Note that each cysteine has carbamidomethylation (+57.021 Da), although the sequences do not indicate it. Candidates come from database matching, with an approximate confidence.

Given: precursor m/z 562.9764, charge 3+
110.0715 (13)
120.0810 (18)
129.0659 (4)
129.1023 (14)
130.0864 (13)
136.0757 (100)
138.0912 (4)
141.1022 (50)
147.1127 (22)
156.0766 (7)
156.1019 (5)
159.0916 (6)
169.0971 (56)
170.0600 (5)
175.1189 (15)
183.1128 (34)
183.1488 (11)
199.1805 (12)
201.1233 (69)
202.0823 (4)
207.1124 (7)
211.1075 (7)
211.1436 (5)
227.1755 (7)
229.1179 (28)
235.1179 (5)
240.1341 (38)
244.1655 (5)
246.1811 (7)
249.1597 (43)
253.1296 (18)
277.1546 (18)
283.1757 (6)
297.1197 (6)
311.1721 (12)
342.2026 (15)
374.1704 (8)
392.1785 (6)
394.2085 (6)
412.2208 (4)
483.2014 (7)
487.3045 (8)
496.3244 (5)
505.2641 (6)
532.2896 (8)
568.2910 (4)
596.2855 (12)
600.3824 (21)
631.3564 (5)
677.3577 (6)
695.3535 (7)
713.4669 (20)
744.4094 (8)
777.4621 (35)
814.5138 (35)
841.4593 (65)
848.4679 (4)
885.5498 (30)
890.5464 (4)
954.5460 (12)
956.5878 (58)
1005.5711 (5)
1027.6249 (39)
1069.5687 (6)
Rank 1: EVYILDLPTM[+15.9949]HIVK (confident)
Formula: C78H127N17O22S | Theoretical neutral mass: 1685.9062 Da | Share of listed intensity explained: 42% | Bonds covered: 10 of 13 | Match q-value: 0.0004 | From protein: Exportin-5 (LOC118263828, A0A9R0EG88) | Protein positions: 1159-1172 | Neutral mass: 1685.907 Da | Order taken from the database: E1-V2, T9-M10, H11-I12
Identified fragments:
110.0715 (13) Imm-H
120.0810 (18) ?
129.0659 (4) ?
129.1023 (14) y1-18
130.0864 (13) y1-17
136.0757 (100) Imm-Y
138.0912 (4) ?
141.1022 (50) ?
147.1127 (22) y1
156.0766 (7) ?
156.1019 (5) ?
159.0916 (6) ?
169.0971 (56) ?
170.0600 (5) ?
175.1189 (15) ?
183.1128 (34) ?
183.1488 (11) ?
199.1805 (12) ?
201.1233 (69) a2
202.0823 (4) ?
207.1124 (7) ?
211.1075 (7) b2-18
211.1436 (5) ?
227.1755 (7) ?
229.1179 (28) b2
235.1179 (5) ?
240.1341 (38) ?
244.1655 (5) ?
246.1811 (7) y2
249.1597 (43) ?
253.1296 (18) ?
277.1546 (18) ?
283.1757 (6) ?
297.1197 (6) ?
311.1721 (12) ?
342.2026 (15) int. ILD
374.1704 (8) b3-18
392.1785 (6) b3
394.2085 (6) ?
412.2208 (4) ?
483.2014 (7) int. PTM[+15.9949]H
487.3045 (8) ?
496.3244 (5) y4
505.2641 (6) b4
532.2896 (8) ?
568.2910 (4) ?
596.2855 (12) int. PTM[+15.9949]HI
600.3824 (21) ?
631.3564 (5) ?
677.3577 (6) ?
695.3535 (7) int. PTM[+15.9949]HIV
713.4669 (20) ?
744.4094 (8) y6
777.4621 (35) y7-64
814.5138 (35) ?
841.4593 (65) y7
848.4679 (4) ?
885.5498 (30) ?
890.5464 (4) y8-64
954.5460 (12) y8
956.5878 (58) ?
1005.5711 (5) y9-64
1027.6249 (39) ?
1069.5687 (6) y9

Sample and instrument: Organisms in this study: Spodoptera frugiperda and Trichoplusia ni. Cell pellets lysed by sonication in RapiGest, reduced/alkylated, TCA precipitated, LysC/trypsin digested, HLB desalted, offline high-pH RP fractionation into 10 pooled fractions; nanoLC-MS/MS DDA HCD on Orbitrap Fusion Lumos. Sample conditions: strain: Sf21; material: cells; extract: tryptic peptides, high pH reversed-phase prefractionated; method: MaxQuant Andromeda peak list, HCD FTMS. Proteins were cut into peptides with trypsin. Fragment peaks have been charge-reduced to 1+ wherever their charge could be determined.